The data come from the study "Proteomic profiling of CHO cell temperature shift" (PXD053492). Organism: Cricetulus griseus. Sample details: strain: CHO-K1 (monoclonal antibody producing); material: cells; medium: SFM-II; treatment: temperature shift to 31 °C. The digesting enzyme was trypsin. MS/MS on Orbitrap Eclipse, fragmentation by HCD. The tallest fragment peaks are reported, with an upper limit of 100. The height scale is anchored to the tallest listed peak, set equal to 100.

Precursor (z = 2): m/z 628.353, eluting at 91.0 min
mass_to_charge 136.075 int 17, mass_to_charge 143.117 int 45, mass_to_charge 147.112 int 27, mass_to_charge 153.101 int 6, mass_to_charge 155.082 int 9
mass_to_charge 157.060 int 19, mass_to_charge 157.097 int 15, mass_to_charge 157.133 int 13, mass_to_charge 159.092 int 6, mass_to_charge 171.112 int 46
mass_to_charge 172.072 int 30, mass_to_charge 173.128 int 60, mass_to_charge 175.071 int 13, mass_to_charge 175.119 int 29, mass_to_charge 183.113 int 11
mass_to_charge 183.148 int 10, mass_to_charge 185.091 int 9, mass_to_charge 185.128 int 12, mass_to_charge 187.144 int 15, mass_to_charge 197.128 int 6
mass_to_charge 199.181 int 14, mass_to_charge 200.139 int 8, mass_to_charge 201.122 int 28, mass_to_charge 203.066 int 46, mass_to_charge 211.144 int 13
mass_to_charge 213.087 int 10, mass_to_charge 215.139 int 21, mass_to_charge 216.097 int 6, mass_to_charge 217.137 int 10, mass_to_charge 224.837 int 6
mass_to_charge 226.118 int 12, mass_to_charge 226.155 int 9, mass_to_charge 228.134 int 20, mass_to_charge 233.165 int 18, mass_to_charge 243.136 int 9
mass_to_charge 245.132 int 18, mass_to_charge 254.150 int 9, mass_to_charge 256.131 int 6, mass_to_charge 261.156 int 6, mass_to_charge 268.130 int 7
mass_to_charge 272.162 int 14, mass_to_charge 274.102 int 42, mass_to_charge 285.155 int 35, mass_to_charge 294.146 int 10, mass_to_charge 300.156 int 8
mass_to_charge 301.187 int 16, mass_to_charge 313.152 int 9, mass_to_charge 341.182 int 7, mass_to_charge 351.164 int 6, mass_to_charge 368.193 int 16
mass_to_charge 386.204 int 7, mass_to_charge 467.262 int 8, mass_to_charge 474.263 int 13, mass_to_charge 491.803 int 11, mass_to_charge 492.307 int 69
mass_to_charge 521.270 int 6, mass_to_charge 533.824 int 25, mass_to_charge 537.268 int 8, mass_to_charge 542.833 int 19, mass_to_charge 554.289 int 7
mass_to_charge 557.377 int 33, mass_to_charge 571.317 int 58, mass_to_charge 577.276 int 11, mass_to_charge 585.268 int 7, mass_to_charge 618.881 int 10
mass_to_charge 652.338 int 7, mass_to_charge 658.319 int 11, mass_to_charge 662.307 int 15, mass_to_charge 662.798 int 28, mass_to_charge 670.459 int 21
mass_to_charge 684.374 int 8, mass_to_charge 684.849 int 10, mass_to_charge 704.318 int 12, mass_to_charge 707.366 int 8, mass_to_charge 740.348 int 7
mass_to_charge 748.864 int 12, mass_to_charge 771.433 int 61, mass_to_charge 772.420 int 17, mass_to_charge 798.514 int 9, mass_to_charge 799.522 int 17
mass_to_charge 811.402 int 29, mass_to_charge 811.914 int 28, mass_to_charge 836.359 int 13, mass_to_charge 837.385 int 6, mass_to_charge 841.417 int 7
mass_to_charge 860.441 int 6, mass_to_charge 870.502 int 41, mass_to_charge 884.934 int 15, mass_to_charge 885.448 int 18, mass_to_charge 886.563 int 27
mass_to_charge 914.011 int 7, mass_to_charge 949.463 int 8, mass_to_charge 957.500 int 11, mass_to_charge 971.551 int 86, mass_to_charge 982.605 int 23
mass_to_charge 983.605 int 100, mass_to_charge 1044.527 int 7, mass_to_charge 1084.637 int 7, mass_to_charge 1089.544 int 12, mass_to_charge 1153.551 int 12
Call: NGLTVSIPGLER
ID confidence: confident
Modifications: none | Theoretical neutral mass: 1254.6932 Da | Matched intensity: 25% | Bonds covered: 7 of 11 | Protein: Coatomer subunit gamma (Copg1, G3HID3) | Residues: 549-560 | Observed mass: 1254.691 Da
Marked peaks: 172.07 -> b2; 175.12 -> y1; 254.15 -> internal-GLT-H2O; 268.13 -> b3-NH3; 272.16 -> internal-GLT; 285.16 -> b3; 300.16 -> internal-GLE; 368.19 -> b4-H2O; 386.20 -> b4; 467.26 -> b5-H2O; 474.26 -> y4; 533.82 -> y10-H2O^2; 554.29 -> b6-H2O; 571.32 -> y5; 771.43 -> y7; 870.50 -> y8; 971.55 -> y9; 1084.64 -> y10